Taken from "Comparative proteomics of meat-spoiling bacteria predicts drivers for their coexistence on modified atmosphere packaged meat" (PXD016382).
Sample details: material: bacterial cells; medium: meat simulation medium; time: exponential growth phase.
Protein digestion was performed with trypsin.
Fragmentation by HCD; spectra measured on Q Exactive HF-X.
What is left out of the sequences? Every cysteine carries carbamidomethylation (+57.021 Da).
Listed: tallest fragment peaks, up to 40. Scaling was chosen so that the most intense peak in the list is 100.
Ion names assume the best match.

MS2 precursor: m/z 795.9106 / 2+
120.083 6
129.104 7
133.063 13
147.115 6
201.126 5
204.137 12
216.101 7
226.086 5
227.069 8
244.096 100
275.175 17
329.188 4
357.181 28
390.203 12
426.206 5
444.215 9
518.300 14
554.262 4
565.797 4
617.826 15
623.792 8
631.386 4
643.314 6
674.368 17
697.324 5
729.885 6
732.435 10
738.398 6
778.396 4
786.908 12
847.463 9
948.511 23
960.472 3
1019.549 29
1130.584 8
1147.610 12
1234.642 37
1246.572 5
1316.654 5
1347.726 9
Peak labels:
- 147.115: y1
- 204.137: y2
- 275.175: y3
- 390.203: y4
- 518.300: y5
- 631.386: y6
- 732.435: y7
- 847.463: y8
- 948.511: y9
- 1019.549: y10
- 1147.610: y11
- 1234.642: y12
- 617.826: y12^2
- 1347.726: y13
- 674.368: y13^2
- 738.398: y14^2
- 244.096: b2
- 357.181: b3
- 444.215: b4
- 643.314: b6
- 1316.654: b12
- 129.104: y1-H2O
- 1130.584: y11-NH3
- 565.797: y11-NH3^2
- 729.885: y14-NH3^2
- 226.086: b2-H2O
- 227.069: b2-NH3
- 426.206: b4-H2O
- 554.262: b5-H2O
- 216.101: a2
- 329.188: a3
- 786.908: precursor-H2O^2
- 201.126: internal LS
Top hit: DQLSQATDTIKDAGK
Est. probability: 99%
Mods: none
Chemical formula: C65H111N19O27
Monoisotopic mass: 1589.7897 Da
Mass error: +10.7 ppm
Cleavages seen: 14 of 14
Source protein: CAP-Gly protein (RAK27_13375, A0AAW9K871)
Observed mass: 1589.807 Da
Residues whose order the peaks leave open: none